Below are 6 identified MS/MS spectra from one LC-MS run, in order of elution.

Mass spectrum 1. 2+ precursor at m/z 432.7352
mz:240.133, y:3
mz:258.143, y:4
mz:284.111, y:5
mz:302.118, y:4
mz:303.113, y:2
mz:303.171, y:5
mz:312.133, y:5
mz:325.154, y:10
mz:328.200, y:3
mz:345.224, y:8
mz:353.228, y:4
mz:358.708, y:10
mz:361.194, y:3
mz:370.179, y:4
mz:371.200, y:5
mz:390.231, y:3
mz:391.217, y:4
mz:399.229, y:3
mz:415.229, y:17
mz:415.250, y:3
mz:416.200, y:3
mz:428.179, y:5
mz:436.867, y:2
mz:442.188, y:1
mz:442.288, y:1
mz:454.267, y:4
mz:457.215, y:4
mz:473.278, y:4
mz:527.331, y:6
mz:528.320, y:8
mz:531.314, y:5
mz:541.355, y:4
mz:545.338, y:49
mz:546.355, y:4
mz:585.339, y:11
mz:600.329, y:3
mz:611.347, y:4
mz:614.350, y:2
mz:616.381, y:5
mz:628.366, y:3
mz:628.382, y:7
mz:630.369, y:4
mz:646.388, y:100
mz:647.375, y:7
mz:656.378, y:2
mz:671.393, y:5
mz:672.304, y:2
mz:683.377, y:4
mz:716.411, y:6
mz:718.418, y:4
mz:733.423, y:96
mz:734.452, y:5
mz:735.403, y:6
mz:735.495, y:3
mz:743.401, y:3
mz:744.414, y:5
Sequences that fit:
#1 MSTISGLR	99%
Fragment assignments:
mz:240.133, y:3, assignment:int ISG-H2O
mz:258.143, y:4, assignment:int ISG
mz:284.111, y:5, assignment:none
mz:302.118, y:4, assignment:b3-H2O
mz:303.113, y:2, assignment:none
mz:303.171, y:5, assignment:none
mz:312.133, y:5, assignment:none
mz:325.154, y:10, assignment:none
mz:328.200, y:3, assignment:y3-NH3
mz:345.224, y:8, assignment:y3
mz:353.228, y:4, assignment:none
mz:358.708, y:10, assignment:none
mz:361.194, y:3, assignment:none
mz:370.179, y:4, assignment:none
mz:371.200, y:5, assignment:none
mz:390.231, y:3, assignment:none
mz:391.217, y:4, assignment:none
mz:399.229, y:3, assignment:none
mz:415.229, y:17, assignment:y4-NH3
mz:415.250, y:3, assignment:none
mz:416.200, y:3, assignment:none
mz:428.179, y:5, assignment:none
mz:436.867, y:2, assignment:none
mz:442.188, y:1, assignment:none
mz:442.288, y:1, assignment:none
mz:454.267, y:4, assignment:none
mz:457.215, y:4, assignment:none
mz:473.278, y:4, assignment:none
mz:527.331, y:6, assignment:y5-H2O
mz:528.320, y:8, assignment:y5-NH3
mz:531.314, y:5, assignment:none
mz:541.355, y:4, assignment:none
mz:545.338, y:49, assignment:y5
mz:546.355, y:4, assignment:none
mz:585.339, y:11, assignment:none
mz:600.329, y:3, assignment:none
mz:611.347, y:4, assignment:none
mz:614.350, y:2, assignment:none
mz:616.381, y:5, assignment:none
mz:628.366, y:3, assignment:none
mz:628.382, y:7, assignment:y6-H2O
mz:630.369, y:4, assignment:none
mz:646.388, y:100, assignment:y6
mz:647.375, y:7, assignment:none
mz:656.378, y:2, assignment:none
mz:671.393, y:5, assignment:none
mz:672.304, y:2, assignment:none
mz:683.377, y:4, assignment:none
mz:716.411, y:6, assignment:none
mz:718.418, y:4, assignment:none
mz:733.423, y:96, assignment:y7
mz:734.452, y:5, assignment:none
mz:735.403, y:6, assignment:none
mz:735.495, y:3, assignment:none
mz:743.401, y:3, assignment:none
mz:744.414, y:5, assignment:none

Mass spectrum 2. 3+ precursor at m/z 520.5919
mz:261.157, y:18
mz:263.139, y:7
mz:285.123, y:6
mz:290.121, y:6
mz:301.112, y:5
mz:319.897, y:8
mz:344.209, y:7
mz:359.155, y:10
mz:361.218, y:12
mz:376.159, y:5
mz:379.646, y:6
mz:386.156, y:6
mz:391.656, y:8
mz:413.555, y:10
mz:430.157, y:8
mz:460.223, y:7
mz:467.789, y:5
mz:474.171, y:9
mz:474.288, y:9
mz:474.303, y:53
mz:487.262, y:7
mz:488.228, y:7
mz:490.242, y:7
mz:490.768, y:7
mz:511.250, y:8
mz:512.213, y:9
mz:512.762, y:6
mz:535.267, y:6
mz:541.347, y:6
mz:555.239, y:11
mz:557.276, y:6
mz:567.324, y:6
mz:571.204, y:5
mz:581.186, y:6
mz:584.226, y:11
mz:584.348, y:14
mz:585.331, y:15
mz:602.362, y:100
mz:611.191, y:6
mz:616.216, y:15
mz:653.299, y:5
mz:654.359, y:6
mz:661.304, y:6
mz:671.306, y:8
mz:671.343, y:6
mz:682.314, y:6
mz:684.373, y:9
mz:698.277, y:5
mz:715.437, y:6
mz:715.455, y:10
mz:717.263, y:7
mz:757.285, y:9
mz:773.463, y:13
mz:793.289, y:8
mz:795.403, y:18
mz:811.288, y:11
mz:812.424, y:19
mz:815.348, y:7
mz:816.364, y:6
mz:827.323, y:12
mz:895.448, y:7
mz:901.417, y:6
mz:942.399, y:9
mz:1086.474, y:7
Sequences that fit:
#1 ADNADEATGIQIVSR	90%
Fragment assignments:
mz:261.157, y:18, assignment:none
mz:263.139, y:7, assignment:none
mz:285.123, y:6, assignment:none
mz:290.121, y:6, assignment:none
mz:301.112, y:5, assignment:b3
mz:319.897, y:8, assignment:none
mz:344.209, y:7, assignment:none
mz:359.155, y:10, assignment:int EATG
mz:361.218, y:12, assignment:y3
mz:376.159, y:5, assignment:none
mz:379.646, y:6, assignment:none
mz:386.156, y:6, assignment:none
mz:391.656, y:8, assignment:none
mz:413.555, y:10, assignment:none
mz:430.157, y:8, assignment:int NADE
mz:460.223, y:7, assignment:none
mz:467.789, y:5, assignment:none
mz:474.171, y:9, assignment:none
mz:474.288, y:9, assignment:none
mz:474.303, y:53, assignment:y4
mz:487.262, y:7, assignment:none
mz:488.228, y:7, assignment:none
mz:490.242, y:7, assignment:none
mz:490.768, y:7, assignment:none
mz:511.250, y:8, assignment:none
mz:512.213, y:9, assignment:none
mz:512.762, y:6, assignment:none
mz:535.267, y:6, assignment:none
mz:541.347, y:6, assignment:none
mz:555.239, y:11, assignment:none
mz:557.276, y:6, assignment:none
mz:567.324, y:6, assignment:none
mz:571.204, y:5, assignment:none
mz:581.186, y:6, assignment:none
mz:584.226, y:11, assignment:none
mz:584.348, y:14, assignment:y5-H2O
mz:585.331, y:15, assignment:y5-NH3
mz:602.362, y:100, assignment:y5
mz:611.191, y:6, assignment:none
mz:616.216, y:15, assignment:b6
mz:653.299, y:5, assignment:none
mz:654.359, y:6, assignment:none
mz:661.304, y:6, assignment:none
mz:671.306, y:8, assignment:none
mz:671.343, y:6, assignment:none
mz:682.314, y:6, assignment:none
mz:684.373, y:9, assignment:none
mz:698.277, y:5, assignment:none
mz:715.437, y:6, assignment:y6
mz:715.455, y:10, assignment:none
mz:717.263, y:7, assignment:none
mz:757.285, y:9, assignment:none
mz:773.463, y:13, assignment:none
mz:793.289, y:8, assignment:none
mz:795.403, y:18, assignment:none
mz:811.288, y:11, assignment:none
mz:812.424, y:19, assignment:none
mz:815.348, y:7, assignment:none
mz:816.364, y:6, assignment:none
mz:827.323, y:12, assignment:b9-H2O
mz:895.448, y:7, assignment:none
mz:901.417, y:6, assignment:none
mz:942.399, y:9, assignment:none
mz:1086.474, y:7, assignment:b11

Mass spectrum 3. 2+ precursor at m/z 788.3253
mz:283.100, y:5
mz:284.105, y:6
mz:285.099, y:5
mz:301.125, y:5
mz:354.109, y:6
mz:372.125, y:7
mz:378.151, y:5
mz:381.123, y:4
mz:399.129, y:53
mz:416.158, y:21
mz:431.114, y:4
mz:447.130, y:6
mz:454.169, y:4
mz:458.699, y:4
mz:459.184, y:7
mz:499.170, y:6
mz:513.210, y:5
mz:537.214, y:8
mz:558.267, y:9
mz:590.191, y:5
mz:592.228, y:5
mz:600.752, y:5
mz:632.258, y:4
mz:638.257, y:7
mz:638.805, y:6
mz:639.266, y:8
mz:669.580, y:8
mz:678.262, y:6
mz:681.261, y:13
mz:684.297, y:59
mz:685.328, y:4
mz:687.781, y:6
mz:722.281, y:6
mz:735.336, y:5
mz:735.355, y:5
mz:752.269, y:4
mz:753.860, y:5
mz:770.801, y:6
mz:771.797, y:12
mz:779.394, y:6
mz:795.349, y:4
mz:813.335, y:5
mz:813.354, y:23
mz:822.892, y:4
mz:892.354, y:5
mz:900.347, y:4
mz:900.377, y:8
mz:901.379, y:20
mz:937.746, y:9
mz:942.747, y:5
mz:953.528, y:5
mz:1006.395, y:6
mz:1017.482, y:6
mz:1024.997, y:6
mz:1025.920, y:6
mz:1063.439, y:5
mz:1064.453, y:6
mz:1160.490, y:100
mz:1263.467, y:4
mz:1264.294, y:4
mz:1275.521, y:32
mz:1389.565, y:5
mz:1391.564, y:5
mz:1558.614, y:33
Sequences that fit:
#1 WNDPYSEGGYEMK	99%
Fragment assignments:
mz:283.100, y:5, assignment:none
mz:284.105, y:6, assignment:b2-NH3
mz:285.099, y:5, assignment:none
mz:301.125, y:5, assignment:b2
mz:354.109, y:6, assignment:none
mz:372.125, y:7, assignment:none
mz:378.151, y:5, assignment:none
mz:381.123, y:4, assignment:none
mz:399.129, y:53, assignment:b3-NH3
mz:416.158, y:21, assignment:b3
mz:431.114, y:4, assignment:none
mz:447.130, y:6, assignment:none
mz:454.169, y:4, assignment:none
mz:458.699, y:4, assignment:none
mz:459.184, y:7, assignment:none
mz:499.170, y:6, assignment:none
mz:513.210, y:5, assignment:b4
mz:537.214, y:8, assignment:none
mz:558.267, y:9, assignment:none
mz:590.191, y:5, assignment:none
mz:592.228, y:5, assignment:none
mz:600.752, y:5, assignment:none
mz:632.258, y:4, assignment:none
mz:638.257, y:7, assignment:y11^2
mz:638.805, y:6, assignment:none
mz:639.266, y:8, assignment:none
mz:669.580, y:8, assignment:none
mz:678.262, y:6, assignment:none
mz:681.261, y:13, assignment:none
mz:684.297, y:59, assignment:y6
mz:685.328, y:4, assignment:none
mz:687.781, y:6, assignment:none
mz:722.281, y:6, assignment:none
mz:735.336, y:5, assignment:none
mz:735.355, y:5, assignment:none
mz:752.269, y:4, assignment:none
mz:753.860, y:5, assignment:none
mz:770.801, y:6, assignment:none
mz:771.797, y:12, assignment:none
mz:779.394, y:6, assignment:none
mz:795.349, y:4, assignment:y7-H2O
mz:813.335, y:5, assignment:none
mz:813.354, y:23, assignment:y7
mz:822.892, y:4, assignment:none
mz:892.354, y:5, assignment:b7
mz:900.347, y:4, assignment:none
mz:900.377, y:8, assignment:y8
mz:901.379, y:20, assignment:none
mz:937.746, y:9, assignment:none
mz:942.747, y:5, assignment:none
mz:953.528, y:5, assignment:none
mz:1006.395, y:6, assignment:b9
mz:1017.482, y:6, assignment:none
mz:1024.997, y:6, assignment:none
mz:1025.920, y:6, assignment:none
mz:1063.439, y:5, assignment:y9
mz:1064.453, y:6, assignment:none
mz:1160.490, y:100, assignment:y10
mz:1263.467, y:4, assignment:none
mz:1264.294, y:4, assignment:none
mz:1275.521, y:32, assignment:y11
mz:1389.565, y:5, assignment:y12
mz:1391.564, y:5, assignment:none
mz:1558.614, y:33, assignment:none

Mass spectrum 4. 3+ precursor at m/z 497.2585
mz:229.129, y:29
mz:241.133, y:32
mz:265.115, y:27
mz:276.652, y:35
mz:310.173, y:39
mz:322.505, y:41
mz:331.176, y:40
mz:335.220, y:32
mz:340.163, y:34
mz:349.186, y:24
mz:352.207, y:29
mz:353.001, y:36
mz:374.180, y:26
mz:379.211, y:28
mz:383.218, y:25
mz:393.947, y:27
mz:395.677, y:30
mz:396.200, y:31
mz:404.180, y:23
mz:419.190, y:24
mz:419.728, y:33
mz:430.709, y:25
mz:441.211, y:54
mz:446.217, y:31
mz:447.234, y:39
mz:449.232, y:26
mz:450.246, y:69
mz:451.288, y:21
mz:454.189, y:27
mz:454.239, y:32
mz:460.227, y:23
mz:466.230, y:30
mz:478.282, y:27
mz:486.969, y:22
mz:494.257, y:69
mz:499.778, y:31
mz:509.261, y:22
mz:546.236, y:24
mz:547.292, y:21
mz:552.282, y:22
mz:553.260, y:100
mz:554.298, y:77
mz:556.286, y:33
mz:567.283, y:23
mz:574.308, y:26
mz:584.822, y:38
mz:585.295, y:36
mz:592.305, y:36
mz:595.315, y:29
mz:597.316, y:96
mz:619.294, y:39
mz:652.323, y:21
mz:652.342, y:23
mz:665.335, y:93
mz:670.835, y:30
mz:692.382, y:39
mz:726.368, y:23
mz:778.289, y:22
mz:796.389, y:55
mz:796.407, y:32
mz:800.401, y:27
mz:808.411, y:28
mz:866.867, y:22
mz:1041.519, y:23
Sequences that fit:
#1 LQHAFPNQLMYK	99%
Fragment assignments:
mz:229.129, y:29, assignment:none
mz:241.133, y:32, assignment:none
mz:265.115, y:27, assignment:none
mz:276.652, y:35, assignment:none
mz:310.173, y:39, assignment:y2
mz:322.505, y:41, assignment:none
mz:331.176, y:40, assignment:none
mz:335.220, y:32, assignment:none
mz:340.163, y:34, assignment:int PNQ
mz:349.186, y:24, assignment:none
mz:352.207, y:29, assignment:none
mz:353.001, y:36, assignment:none
mz:374.180, y:26, assignment:none
mz:379.211, y:28, assignment:b3
mz:383.218, y:25, assignment:none
mz:393.947, y:27, assignment:none
mz:395.677, y:30, assignment:none
mz:396.200, y:31, assignment:b7-NH3^2
mz:404.180, y:23, assignment:none
mz:419.190, y:24, assignment:none
mz:419.728, y:33, assignment:none
mz:430.709, y:25, assignment:none
mz:441.211, y:54, assignment:y3
mz:446.217, y:31, assignment:none
mz:447.234, y:39, assignment:y7^2
mz:449.232, y:26, assignment:none
mz:450.246, y:69, assignment:b4
mz:451.288, y:21, assignment:none
mz:454.189, y:27, assignment:none
mz:454.239, y:32, assignment:none
mz:460.227, y:23, assignment:b8-NH3^2
mz:466.230, y:30, assignment:none
mz:478.282, y:27, assignment:none
mz:486.969, y:22, assignment:none
mz:494.257, y:69, assignment:none
mz:499.778, y:31, assignment:none
mz:509.261, y:22, assignment:none
mz:546.236, y:24, assignment:none
mz:547.292, y:21, assignment:none
mz:552.282, y:22, assignment:none
mz:553.260, y:100, assignment:none
mz:554.298, y:77, assignment:y4
mz:556.286, y:33, assignment:y9^2
mz:567.283, y:23, assignment:none
mz:574.308, y:26, assignment:none
mz:584.822, y:38, assignment:none
mz:585.295, y:36, assignment:none
mz:592.305, y:36, assignment:none
mz:595.315, y:29, assignment:none
mz:597.316, y:96, assignment:b5
mz:619.294, y:39, assignment:none
mz:652.323, y:21, assignment:none
mz:652.342, y:23, assignment:none
mz:665.335, y:93, assignment:y5-NH3
mz:670.835, y:30, assignment:none
mz:692.382, y:39, assignment:none
mz:726.368, y:23, assignment:none
mz:778.289, y:22, assignment:none
mz:796.389, y:55, assignment:none
mz:796.407, y:32, assignment:y6
mz:800.401, y:27, assignment:none
mz:808.411, y:28, assignment:b7
mz:866.867, y:22, assignment:none
mz:1041.519, y:23, assignment:none

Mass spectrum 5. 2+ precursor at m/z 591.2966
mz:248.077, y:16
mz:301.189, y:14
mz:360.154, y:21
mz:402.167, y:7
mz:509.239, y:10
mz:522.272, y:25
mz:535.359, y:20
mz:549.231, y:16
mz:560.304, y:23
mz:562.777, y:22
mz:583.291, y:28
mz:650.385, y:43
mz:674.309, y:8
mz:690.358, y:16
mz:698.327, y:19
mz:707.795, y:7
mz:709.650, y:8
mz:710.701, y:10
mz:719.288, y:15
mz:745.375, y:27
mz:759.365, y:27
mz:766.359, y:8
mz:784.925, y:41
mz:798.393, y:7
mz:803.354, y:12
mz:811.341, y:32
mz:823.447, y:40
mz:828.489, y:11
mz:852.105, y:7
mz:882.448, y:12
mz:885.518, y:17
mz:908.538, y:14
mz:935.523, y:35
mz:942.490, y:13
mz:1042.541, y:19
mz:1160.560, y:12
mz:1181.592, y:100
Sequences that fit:
#1 DMLGDDLFKK	90%
Fragment assignments:
mz:248.077, y:16, assignment:none
mz:301.189, y:14, assignment:none
mz:360.154, y:21, assignment:b3
mz:402.167, y:7, assignment:none
mz:509.239, y:10, assignment:b9-H2O^2
mz:522.272, y:25, assignment:none
mz:535.359, y:20, assignment:y4
mz:549.231, y:16, assignment:none
mz:560.304, y:23, assignment:none
mz:562.777, y:22, assignment:none
mz:583.291, y:28, assignment:none
mz:650.385, y:43, assignment:y5
mz:674.309, y:8, assignment:none
mz:690.358, y:16, assignment:none
mz:698.327, y:19, assignment:none
mz:707.795, y:7, assignment:none
mz:709.650, y:8, assignment:none
mz:710.701, y:10, assignment:none
mz:719.288, y:15, assignment:none
mz:745.375, y:27, assignment:none
mz:759.365, y:27, assignment:none
mz:766.359, y:8, assignment:none
mz:784.925, y:41, assignment:none
mz:798.393, y:7, assignment:none
mz:803.354, y:12, assignment:none
mz:811.341, y:32, assignment:none
mz:823.447, y:40, assignment:none
mz:828.489, y:11, assignment:none
mz:852.105, y:7, assignment:none
mz:882.448, y:12, assignment:none
mz:885.518, y:17, assignment:none
mz:908.538, y:14, assignment:none
mz:935.523, y:35, assignment:y8
mz:942.490, y:13, assignment:none
mz:1042.541, y:19, assignment:none
mz:1160.560, y:12, assignment:none
mz:1181.592, y:100, assignment:parent

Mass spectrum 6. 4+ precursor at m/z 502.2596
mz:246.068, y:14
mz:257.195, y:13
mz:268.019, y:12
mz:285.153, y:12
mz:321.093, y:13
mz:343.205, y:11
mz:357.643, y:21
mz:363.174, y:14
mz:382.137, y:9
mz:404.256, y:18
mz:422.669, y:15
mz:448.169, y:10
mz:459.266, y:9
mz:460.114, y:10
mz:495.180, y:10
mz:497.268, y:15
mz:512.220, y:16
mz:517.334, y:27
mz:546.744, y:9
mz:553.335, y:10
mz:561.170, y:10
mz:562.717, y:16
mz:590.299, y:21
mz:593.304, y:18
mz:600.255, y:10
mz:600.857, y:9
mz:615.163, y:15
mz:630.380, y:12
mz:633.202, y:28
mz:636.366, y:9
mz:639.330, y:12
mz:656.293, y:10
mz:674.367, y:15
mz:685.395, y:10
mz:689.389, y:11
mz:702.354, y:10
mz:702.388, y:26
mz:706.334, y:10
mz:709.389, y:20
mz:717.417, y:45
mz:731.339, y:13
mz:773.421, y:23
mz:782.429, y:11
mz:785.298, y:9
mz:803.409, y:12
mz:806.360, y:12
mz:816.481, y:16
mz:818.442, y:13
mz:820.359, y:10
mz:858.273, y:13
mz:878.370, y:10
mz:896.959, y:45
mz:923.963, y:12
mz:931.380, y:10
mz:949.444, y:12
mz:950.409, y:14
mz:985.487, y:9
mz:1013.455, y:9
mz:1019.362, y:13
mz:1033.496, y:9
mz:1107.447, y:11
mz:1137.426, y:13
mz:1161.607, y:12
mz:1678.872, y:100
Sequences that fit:
#1 AAANDESFREVVAEIEKK	90%
Fragment assignments:
mz:246.068, y:14, assignment:none
mz:257.195, y:13, assignment:none
mz:268.019, y:12, assignment:none
mz:285.153, y:12, assignment:none
mz:321.093, y:13, assignment:none
mz:343.205, y:11, assignment:none
mz:357.643, y:21, assignment:none
mz:363.174, y:14, assignment:none
mz:382.137, y:9, assignment:none
mz:404.256, y:18, assignment:y3
mz:422.669, y:15, assignment:none
mz:448.169, y:10, assignment:none
mz:459.266, y:9, assignment:none
mz:460.114, y:10, assignment:none
mz:495.180, y:10, assignment:none
mz:497.268, y:15, assignment:none
mz:512.220, y:16, assignment:none
mz:517.334, y:27, assignment:y4
mz:546.744, y:9, assignment:none
mz:553.335, y:10, assignment:none
mz:561.170, y:10, assignment:none
mz:562.717, y:16, assignment:none
mz:590.299, y:21, assignment:none
mz:593.304, y:18, assignment:none
mz:600.255, y:10, assignment:none
mz:600.857, y:9, assignment:y10^2
mz:615.163, y:15, assignment:none
mz:630.380, y:12, assignment:none
mz:633.202, y:28, assignment:none
mz:636.366, y:9, assignment:none
mz:639.330, y:12, assignment:none
mz:656.293, y:10, assignment:none
mz:674.367, y:15, assignment:none
mz:685.395, y:10, assignment:none
mz:689.389, y:11, assignment:none
mz:702.354, y:10, assignment:none
mz:702.388, y:26, assignment:none
mz:706.334, y:10, assignment:none
mz:709.389, y:20, assignment:y12-NH3^2
mz:717.417, y:45, assignment:y6
mz:731.339, y:13, assignment:none
mz:773.421, y:23, assignment:y13-H2O^2
mz:782.429, y:11, assignment:y13^2
mz:785.298, y:9, assignment:none
mz:803.409, y:12, assignment:none
mz:806.360, y:12, assignment:none
mz:816.481, y:16, assignment:y7
mz:818.442, y:13, assignment:none
mz:820.359, y:10, assignment:none
mz:858.273, y:13, assignment:none
mz:878.370, y:10, assignment:none
mz:896.959, y:45, assignment:y15^2
mz:923.963, y:12, assignment:y16-NH3^2
mz:931.380, y:10, assignment:none
mz:949.444, y:12, assignment:none
mz:950.409, y:14, assignment:none
mz:985.487, y:9, assignment:none
mz:1013.455, y:9, assignment:none
mz:1019.362, y:13, assignment:none
mz:1033.496, y:9, assignment:none
mz:1107.447, y:11, assignment:none
mz:1137.426, y:13, assignment:none
mz:1161.607, y:12, assignment:none
mz:1678.872, y:100, assignment:y14

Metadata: The sample under study is from Flavobacterium johnsoniae. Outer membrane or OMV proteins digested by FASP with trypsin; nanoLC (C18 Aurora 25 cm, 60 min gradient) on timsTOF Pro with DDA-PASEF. Experimental condition: medium: CYE medium. The proteins had been digested by trypsin. Instrument of acquisition: timsTOF Pro.